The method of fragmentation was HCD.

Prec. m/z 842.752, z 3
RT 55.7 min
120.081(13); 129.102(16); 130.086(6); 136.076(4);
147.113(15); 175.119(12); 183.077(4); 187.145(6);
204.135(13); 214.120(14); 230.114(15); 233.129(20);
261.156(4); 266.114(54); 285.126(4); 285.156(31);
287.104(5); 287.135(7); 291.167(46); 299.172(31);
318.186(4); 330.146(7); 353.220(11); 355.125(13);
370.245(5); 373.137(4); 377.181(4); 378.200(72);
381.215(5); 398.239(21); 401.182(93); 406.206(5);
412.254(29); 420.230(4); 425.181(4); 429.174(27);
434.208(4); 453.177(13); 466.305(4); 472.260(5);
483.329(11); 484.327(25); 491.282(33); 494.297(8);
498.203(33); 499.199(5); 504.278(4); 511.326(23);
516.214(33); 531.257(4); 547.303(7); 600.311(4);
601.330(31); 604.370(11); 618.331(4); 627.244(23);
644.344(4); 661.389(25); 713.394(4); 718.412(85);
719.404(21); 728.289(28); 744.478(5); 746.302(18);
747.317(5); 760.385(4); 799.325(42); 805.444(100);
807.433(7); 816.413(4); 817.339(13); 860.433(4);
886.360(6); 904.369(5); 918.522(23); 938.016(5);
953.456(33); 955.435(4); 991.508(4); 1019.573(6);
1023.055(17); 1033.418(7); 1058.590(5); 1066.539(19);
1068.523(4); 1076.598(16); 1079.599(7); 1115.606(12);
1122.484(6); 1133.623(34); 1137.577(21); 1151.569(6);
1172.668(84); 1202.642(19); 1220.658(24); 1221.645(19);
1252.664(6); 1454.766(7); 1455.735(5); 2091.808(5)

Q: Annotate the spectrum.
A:
imm. F: 120.08
y1-H2O: 129.10
y1-NH3: 130.09
imm. Y: 136.08
y1: 147.11
y2: 204.14
b3: 266.11
y3: 291.17
ASFA internal: 377.18
y4: 378.20
a4: 401.18
b4: 429.17
y5: 491.28
b5-H2O: 498.20
b5: 516.21
y6: 604.37
b6-H2O: 627.24
y7: 661.39
y8: 718.41
b7-H2O: 728.29
b7: 746.30
b8-H2O: 799.33
y9: 805.44
b8: 817.34
b9-H2O: 886.36
b9: 904.37
y10: 918.52
y11: 1019.57
b10-H2O: 1033.42
y12-H2O: 1058.59
y12: 1076.60
y13-H2O: 1115.61
b11: 1122.48
y13: 1133.62
y14-H2O: 1202.64
y14: 1220.66

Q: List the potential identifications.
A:
#1 [Gln->pyro-Glu]-QGPYSETASFAALSGGTLSGGILSSGK - 99%

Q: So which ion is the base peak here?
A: m/z 805.444 = y9; the last 9 residues (SGGILSSGK), charge 1+.